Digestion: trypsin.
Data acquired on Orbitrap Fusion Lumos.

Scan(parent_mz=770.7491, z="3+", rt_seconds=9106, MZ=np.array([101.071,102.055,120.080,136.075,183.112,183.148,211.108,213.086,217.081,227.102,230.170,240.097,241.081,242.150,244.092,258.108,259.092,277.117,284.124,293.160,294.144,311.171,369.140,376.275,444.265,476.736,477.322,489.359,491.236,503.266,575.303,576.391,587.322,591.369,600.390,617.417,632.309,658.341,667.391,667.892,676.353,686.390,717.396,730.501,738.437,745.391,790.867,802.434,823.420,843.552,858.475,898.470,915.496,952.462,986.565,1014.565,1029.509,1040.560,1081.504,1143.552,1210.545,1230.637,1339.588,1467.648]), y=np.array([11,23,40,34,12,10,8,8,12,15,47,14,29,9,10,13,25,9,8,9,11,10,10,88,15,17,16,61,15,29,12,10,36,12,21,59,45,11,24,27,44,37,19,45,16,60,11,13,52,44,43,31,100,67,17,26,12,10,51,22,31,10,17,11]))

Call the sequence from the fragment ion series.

Precursor: m/z 770.7491; charge: 3+; neutral mass: 2309.225 Da.

y ions: C-terminus first, starting mass water plus a proton (19.018):
y1 376.275: +357.257 = K(+229.16)
y2 489.359: +113.084 = L/I
y3 617.417: +128.058 = Q
y4 730.501: +113.084 = L/I
Last y -> MH+ (whole peptide): 1579.73 = an unassigned stretch

b ladder as read from the N-terminus, with a proton (1.007) as the base:
b2 444.265: +443.258 = a gap that could be D + V, after taking off the terminal +229.16
b3 575.303: +131.038 = M
b4 676.353: +101.050 = T
b5 823.420: +147.067 = F
b6 952.462: +129.042 = E
b7 1081.504: +129.042 = E
b8 1210.545: +129.041 = E
b9 1339.588: +129.043 = E
b10 1467.648: +128.060 = Q

The complement of y 730.501 lies 113.09 from b 1467.648: L/I

That gives (443.258 Da)MTFEEEEQLLQLK[TMT6plex]; these steps do not settle the rest. L is written for L/I.

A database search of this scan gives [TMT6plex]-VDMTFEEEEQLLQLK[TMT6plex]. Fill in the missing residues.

443.258 Da is [TMT6plex]-VD, whose residues add up to 443.258.
The peptide's calculated mass is 2309.223 Da.

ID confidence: 99%
Matched peaks: 376.275 is y1, 952.462 is b6, 489.359 is y2, 617.417 is y3, 823.420 is b5, 1081.504 is b7, 230.170 is cleaved tag, 730.501 is y4, 676.353 is b4, 120.080 is immonium F, 1210.545 is b8, 102.055 is immonium E, 600.390 is y3-NH3, 1339.588 is b9, 444.265 is b2, 575.303 is b3, 101.071 is immonium Q, 658.341 is b4-H2O, 1467.648 is b10